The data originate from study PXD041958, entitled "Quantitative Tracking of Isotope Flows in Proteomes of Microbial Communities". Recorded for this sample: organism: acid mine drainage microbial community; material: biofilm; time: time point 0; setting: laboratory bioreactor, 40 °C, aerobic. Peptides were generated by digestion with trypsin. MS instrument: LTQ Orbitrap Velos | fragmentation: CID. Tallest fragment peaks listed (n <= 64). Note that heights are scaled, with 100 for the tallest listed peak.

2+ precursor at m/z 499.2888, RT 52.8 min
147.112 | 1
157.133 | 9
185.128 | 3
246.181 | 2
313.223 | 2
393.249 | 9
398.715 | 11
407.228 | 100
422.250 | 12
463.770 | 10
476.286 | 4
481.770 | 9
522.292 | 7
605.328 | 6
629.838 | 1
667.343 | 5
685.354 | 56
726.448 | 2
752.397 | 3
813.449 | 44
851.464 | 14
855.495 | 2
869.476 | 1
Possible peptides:
  AIKYEFVK 0.99
Modifications: none | Calculated mass: 996.5644 Da | Explained intensity: 91% | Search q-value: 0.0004 | Measured neutral mass: 996.563 Da
Identified fragments: 407.228 y6++; 685.354 y5; 813.449 y6; 851.464 b7; 398.715 y6-NH3++; 463.770 y7++; 393.249 y3; 157.133 a2; 522.292 y4; 605.328 b5; 667.343 y5-H2O; 476.286 b4; 752.397 b6; 185.128 b2; 313.223 b3; 246.181 y2; 147.112 y1